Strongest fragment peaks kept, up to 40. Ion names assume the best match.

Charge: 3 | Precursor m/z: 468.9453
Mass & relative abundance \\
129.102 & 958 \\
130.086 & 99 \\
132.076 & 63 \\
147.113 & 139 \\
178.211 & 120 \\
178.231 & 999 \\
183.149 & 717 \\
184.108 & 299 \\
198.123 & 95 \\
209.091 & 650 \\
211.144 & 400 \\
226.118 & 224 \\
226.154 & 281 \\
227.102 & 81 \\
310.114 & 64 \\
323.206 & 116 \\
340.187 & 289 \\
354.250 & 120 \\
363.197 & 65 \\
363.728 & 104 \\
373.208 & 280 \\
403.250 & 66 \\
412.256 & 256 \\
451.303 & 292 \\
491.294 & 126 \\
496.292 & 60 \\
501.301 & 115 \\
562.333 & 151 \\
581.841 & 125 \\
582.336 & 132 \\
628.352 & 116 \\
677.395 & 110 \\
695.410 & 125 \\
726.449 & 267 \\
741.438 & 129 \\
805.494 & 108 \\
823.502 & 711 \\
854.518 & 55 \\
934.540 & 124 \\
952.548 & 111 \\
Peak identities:
m/z 129.102: y_1-H2O
m/z 130.086: y_1-NH3
m/z 147.113: y_1
m/z 226.118: b_2-NH3
m/z 323.206: PPK internal
m/z 340.187: b_6 2+
m/z 354.250: PKK internal
m/z 363.728: y_6 2+
m/z 373.208: y_3
m/z 403.250: y_7-H2O 2+
m/z 412.256: y_7 2+
m/z 451.303: PPKK internal
m/z 501.301: y_4
m/z 581.841: y_10 2+
m/z 677.395: PPKKPE internal
m/z 726.449: y_6
m/z 805.494: y_7-H2O
m/z 823.502: y_7
m/z 934.540: y_8-H2O
m/z 952.548: y_8
Rank 1: NKPIEPPKKPEK (almost certain, 99%)
Molecular formula: C64H109N17O18
Theoretical neutral mass: 1403.8136 Da
Error: +0.3 ppm
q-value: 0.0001
Neutral mass: 1403.814 Da

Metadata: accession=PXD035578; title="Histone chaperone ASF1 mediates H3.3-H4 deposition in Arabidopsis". Derived from Arabidopsis thaliana. Sample details: strain: Col-0; method: IP-MS, 140 min gradient, Orbitrap. The protein sample was treated with trypsin for digestion. Note that fragmentation was by HCD.